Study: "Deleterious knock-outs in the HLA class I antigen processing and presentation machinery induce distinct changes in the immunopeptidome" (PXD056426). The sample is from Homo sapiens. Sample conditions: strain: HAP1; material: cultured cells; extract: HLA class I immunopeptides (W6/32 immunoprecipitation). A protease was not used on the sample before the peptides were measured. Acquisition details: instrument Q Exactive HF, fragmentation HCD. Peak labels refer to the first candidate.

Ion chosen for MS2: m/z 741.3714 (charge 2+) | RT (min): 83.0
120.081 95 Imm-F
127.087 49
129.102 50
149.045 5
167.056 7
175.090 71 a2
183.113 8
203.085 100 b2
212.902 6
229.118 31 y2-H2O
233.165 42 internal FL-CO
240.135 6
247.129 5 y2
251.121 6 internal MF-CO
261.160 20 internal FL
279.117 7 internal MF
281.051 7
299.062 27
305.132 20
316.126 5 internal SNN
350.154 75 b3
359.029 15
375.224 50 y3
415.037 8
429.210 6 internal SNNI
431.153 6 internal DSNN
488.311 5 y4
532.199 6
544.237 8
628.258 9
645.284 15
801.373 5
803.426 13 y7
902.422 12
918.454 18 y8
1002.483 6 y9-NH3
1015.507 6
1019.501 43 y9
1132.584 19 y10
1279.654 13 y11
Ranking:
- AMFLTDSNNIKEV - 99%
Chemical formula: C64H104N16O22S | Error: +3.4 ppm | Cleavages seen: 8 of 12 | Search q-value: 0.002 | Measured neutral mass: 1480.728 Da | Order taken from the database: A1-M2, S7-N9, E12-V13